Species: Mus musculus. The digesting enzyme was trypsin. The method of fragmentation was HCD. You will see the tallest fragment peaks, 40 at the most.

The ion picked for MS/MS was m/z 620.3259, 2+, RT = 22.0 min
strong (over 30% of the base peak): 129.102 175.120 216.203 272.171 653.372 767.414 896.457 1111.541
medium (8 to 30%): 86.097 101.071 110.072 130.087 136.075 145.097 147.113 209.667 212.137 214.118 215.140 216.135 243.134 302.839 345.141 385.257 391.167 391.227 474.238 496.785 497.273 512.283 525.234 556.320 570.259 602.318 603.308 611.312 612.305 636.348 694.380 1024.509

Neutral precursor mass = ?
The neutral mass is 1238.637 Da, from (m/z − 1.00728) × 2.

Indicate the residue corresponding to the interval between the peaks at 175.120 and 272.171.
With a residue mass of 97.053, proline (P) matches the gap of 97.051.

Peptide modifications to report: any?
Nope.

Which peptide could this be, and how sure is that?
KSQENPGNLPR (confidence 99%)

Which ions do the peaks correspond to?
86.10	immonium L/I
101.07	immonium Q
175.12	y1
216.14	b2
272.17	y2
345.14	internal SQE
385.26	y3
556.32	y5
570.26	b5-NH3
611.31	parent-H2O 2+
636.35	y6-NH3
653.37	y6
767.41	y7
896.46	y8
1024.51	y9
1111.54	y10

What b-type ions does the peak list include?
b2.